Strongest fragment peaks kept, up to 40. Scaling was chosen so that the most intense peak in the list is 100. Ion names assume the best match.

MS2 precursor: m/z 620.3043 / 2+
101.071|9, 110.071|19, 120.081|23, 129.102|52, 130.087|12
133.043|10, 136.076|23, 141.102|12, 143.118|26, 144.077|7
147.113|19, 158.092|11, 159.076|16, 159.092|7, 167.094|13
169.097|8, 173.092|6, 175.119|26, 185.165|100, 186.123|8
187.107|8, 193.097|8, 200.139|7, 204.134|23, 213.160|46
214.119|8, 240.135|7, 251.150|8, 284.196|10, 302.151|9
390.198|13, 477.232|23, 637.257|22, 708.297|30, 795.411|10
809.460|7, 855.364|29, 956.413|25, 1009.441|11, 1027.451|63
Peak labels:
147.113 y1
390.198 y3
477.232 y4
637.257 y5
708.297 y6
855.364 y7
956.413 y8
1027.451 y9
213.160 b2
284.196 b3
129.102 y1-H2O
130.087 y1-NH3
1009.441 y9-H2O
185.165 a2
173.092 internal AT
120.081 F immonium
133.043 C(cam) immonium
Ranked matches: {"VIATFAC[Carbamidomethyl]SGE[Carbamidomethyl]K": "moderate"}
Measured neutral mass: 1238.594 Da

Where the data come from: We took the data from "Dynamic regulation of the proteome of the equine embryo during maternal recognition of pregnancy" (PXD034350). The sample was prepared from Equus caballus. The sample: material: embryo (conceptus). Proteolysis was carried out with trypsin. Peptides were fragmented with HCD and the spectra were recorded on Q Exactive HF.